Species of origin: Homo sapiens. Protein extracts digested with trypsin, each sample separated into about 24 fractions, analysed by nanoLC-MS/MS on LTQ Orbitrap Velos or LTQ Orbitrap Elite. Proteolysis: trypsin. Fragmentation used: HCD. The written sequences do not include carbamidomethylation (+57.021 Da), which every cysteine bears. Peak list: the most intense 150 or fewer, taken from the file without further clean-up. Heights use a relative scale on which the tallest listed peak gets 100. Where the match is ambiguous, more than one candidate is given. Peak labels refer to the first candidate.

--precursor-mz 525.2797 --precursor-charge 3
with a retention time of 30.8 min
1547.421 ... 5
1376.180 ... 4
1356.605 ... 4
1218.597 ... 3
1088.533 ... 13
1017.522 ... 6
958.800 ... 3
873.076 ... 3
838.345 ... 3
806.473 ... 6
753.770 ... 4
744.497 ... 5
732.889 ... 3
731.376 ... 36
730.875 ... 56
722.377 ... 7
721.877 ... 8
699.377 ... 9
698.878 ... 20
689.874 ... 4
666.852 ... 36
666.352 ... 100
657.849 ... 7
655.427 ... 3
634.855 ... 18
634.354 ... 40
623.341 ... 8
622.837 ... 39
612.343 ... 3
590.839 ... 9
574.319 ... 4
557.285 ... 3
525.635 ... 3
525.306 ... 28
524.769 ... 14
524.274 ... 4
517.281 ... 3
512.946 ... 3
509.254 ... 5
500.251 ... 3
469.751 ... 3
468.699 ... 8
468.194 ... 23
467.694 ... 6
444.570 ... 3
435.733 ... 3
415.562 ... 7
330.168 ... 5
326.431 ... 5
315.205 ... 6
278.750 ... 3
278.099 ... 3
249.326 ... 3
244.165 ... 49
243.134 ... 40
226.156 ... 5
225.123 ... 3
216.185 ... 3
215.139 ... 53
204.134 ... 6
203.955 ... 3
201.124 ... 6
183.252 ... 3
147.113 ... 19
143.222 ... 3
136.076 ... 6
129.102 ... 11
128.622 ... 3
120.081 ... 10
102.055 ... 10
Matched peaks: y1 +K at 147.11 | y2 +P at 244.17 | y3 +A at 315.21 | y11++ at 622.84 | y11+++ at 415.56 | y12++ +S at 666.35 | y12+++ at 444.57 | y13++ +E at 730.88 | b2 +LE at 243.13 | b3 +S at 330.17 | y1-H2O at 129.10 | y2-H2O at 226.16 | y11-CH4SO++ at 590.84 | y12-CH4SO++ at 634.35 | y13-CH4SO++ at 698.88 | y13-H2O++ at 721.88 | b2-H2O at 225.12 | b10-NH3++ at 557.29 | a2 at 215.14 | internal SL at 201.12 | imm. E at 102.06 | y11++ isotope at 623.34 | y12-CH4SO++ isotope at 634.86 | y12++ isotope at 666.85 | y13-CH4SO++ isotope at 699.38 | y13-H2O++ isotope at 722.38 | y13++ isotope at 731.38
Top candidate: LESPTRSLVM[+15.9949]EAPK
Match confidence: firm, 99%
Modified residues: oxidation on M10
Monoisotopic mass: 1572.8181 Da
Precursor error: -0.6 ppm
Share of listed intensity explained: 72%
Bonds covered: 6 of 13
From protein: Delta-sarcoglycan (SGCD, Q92629)
Protein's organism: Homo sapiens
Measured neutral mass: 1572.817 Da
Residues whose order the peaks leave open: P4-E11